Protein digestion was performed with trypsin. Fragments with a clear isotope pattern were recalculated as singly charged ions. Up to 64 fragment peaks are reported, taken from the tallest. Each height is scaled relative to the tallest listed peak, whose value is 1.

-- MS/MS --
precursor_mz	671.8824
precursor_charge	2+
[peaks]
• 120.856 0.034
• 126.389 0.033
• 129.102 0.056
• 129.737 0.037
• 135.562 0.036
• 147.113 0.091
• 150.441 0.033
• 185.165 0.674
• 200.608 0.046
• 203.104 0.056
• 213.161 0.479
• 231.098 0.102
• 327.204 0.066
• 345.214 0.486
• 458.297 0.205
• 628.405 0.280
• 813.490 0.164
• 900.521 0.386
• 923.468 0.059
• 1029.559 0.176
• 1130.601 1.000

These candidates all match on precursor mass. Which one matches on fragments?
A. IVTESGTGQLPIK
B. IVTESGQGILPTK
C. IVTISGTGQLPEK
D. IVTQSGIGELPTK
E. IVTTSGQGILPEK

The answer is B, IVTESGQGILPTK. Count the b and y ions that match: 6 for A, 9 for B, 4 for C, 6 for D and 4 for E.

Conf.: 0.99
Peak identities: 147.11 y1, 345.21 y3, 458.30 y4, 628.41 y6, 813.49 y8, 900.52 y9, 1029.56 y10, 1130.60 y11, 213.16 b2, 129.10 y1-H2O, 327.20 y3-H2O, 185.17 a2, 203.10 int. TE-CO, 231.10 int. TE